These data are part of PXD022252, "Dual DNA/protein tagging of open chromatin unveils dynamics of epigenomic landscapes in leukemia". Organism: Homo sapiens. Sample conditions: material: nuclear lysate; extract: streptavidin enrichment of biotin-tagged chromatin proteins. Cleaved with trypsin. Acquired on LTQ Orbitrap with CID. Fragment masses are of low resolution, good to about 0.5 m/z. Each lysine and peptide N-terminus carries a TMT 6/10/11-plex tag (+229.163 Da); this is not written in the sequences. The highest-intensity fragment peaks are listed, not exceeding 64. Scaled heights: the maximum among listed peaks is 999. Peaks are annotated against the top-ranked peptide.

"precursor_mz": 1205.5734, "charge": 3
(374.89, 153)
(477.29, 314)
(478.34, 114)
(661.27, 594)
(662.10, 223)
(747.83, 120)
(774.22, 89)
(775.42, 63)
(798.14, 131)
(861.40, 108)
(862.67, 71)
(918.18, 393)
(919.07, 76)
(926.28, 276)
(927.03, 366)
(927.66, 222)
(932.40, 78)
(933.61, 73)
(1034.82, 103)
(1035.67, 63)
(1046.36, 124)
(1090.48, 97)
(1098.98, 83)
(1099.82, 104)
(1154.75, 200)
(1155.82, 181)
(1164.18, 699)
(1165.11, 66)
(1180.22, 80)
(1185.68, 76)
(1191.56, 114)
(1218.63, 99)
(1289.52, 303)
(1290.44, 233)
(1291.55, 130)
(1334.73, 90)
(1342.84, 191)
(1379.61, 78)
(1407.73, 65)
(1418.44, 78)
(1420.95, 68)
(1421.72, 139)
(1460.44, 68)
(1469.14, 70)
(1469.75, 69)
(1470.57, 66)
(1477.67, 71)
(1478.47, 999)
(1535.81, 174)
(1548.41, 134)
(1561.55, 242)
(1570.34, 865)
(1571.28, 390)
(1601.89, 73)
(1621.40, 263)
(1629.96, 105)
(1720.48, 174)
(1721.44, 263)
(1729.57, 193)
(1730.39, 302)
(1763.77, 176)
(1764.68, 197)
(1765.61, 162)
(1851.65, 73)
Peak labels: {"374.89": "y4^2", "477.29": "y2", "478.34": "y2 13C", "661.27": "b4", "662.10": "b4 13C", "774.22": "b5 or b12^2", "798.14": "y11^2", "861.40": "b6", "862.67": "y12^2", "926.28": "y13^2", "932.40": "b7", "1034.82": "y15^2", "1046.36": "b8", "1090.48": "y16-17^2 or y16-18^2", "1098.98": "y16^2", "1154.75": "y17-18^2", "1218.63": "y8", "1289.52": "b10", "1290.44": "b10 13C", "1418.44": "b11", "1420.95": "y22^2", "1477.67": "y23^2", "1763.77": "b14", "1764.68": "b14 13C"}
Best candidate: QGMDLSANQDEETDQETFQLEIDRDTK (99%)
Modifications: only the fixed ones; Calculated monoisotopic mass: 3613.7096 Da; Mass error: -3.1 ppm; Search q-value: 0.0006; Taxon: Homo sapiens; Neutral mass: 3613.698 Da; Order not shown by the fragments: Q1-D4, Q9-D10, T13-D14, T17-Q19, L20-D23, R24-D25, T26-K27